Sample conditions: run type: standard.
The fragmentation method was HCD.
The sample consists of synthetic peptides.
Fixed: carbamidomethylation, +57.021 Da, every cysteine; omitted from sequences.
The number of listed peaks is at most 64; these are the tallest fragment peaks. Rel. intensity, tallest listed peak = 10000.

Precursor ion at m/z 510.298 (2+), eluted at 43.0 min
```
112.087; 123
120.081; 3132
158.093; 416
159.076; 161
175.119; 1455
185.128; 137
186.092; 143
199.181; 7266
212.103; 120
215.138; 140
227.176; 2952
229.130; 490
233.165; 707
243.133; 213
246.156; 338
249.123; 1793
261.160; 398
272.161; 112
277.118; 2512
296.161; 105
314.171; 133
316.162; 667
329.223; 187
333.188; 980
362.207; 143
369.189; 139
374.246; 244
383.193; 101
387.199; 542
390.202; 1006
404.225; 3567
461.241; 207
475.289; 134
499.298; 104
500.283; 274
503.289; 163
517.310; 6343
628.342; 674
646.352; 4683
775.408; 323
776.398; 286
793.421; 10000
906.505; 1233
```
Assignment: LLFEIASAR
Match probability: 99%
Also possible: n/a
Theoretical neutral mass: 1018.5811 Da; Explained intensity: 98%; Backbone bonds with an ion: 8 of 8
Annotation:
175.119: y1
246.156: y2
333.188: y3
404.225: y4
517.310: y5
646.352: y6
793.421: y7
906.505: y8
227.176: b2
374.246: b3
503.289: b4
158.093: y1-NH3
229.130: y2-NH3
316.162: y3-NH3
387.199: y4-NH3
499.298: y5-H2O
500.283: y5-NH3
628.342: y6-H2O
775.408: y7-H2O
776.398: y7-NH3
199.181: a2
475.289: a4
159.076: internal AS
185.128: internal IA
215.138: internal EI-CO
233.165: internal LF-CO
243.133: internal EI
249.123: internal FE-CO
261.160: internal LF
272.161: internal IAS
277.118: internal FE
296.161: internal EIA-H2O
314.171: internal EIA
390.202: internal LFE
461.241: internal FEIA
112.087: Imm-R-NH3
120.081: Imm-F